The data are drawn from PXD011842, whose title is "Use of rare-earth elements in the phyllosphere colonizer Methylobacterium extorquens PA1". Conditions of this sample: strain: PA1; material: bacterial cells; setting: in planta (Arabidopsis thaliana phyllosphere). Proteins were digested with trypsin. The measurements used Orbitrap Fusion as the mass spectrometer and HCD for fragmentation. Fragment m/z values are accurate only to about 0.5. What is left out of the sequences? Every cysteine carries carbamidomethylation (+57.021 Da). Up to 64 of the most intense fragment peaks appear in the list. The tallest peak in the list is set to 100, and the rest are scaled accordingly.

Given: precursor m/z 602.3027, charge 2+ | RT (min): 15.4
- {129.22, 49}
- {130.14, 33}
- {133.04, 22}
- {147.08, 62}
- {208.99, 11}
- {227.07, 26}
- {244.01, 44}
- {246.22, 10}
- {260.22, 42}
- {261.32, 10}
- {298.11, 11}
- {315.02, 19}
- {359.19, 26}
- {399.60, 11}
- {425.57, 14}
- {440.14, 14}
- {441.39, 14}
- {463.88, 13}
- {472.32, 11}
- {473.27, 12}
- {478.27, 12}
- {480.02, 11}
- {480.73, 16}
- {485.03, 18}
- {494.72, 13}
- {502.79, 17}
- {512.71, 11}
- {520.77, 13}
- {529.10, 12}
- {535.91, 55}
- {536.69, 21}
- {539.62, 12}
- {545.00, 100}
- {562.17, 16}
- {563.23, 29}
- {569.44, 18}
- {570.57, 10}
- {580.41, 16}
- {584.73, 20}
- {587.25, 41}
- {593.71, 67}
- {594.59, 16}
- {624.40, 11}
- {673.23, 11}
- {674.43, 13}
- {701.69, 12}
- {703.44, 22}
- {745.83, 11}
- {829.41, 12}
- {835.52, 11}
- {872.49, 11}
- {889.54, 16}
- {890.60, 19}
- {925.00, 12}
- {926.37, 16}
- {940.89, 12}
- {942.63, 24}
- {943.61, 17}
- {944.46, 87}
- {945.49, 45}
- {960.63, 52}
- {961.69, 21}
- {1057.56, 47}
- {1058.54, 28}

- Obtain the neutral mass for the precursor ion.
  Mass (neutral) 1202.591 Da, computed as (m/z − 1.00728) × 2.

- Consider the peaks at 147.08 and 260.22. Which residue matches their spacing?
  The residue matching the gap of 113.14 is leucine or isoleucine (L/I), residue mass 113.08.

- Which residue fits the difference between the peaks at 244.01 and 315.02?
  Spacing 71.01 -> alanine (A), residue mass 71.04.

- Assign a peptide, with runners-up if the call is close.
  DQAADRASELK, confident

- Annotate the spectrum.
  129.22 → y1-H2O
147.08 → y1
227.07 → b2-NH3
244.01 → b2
260.22 → y2
298.11 → b3-NH3
315.02 → b3
545.00 → y10++
593.71 → prec-H2O++
703.44 → y6
872.49 → y8-NH3
889.54 → y8
926.37 → b9-H2O
944.46 → b9
945.49 → b9 M+1
960.63 → y9
961.69 → y9 M+1
1057.56 → b10
1058.54 → b10 M+1

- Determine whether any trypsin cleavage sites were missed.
  n = 1; after R6.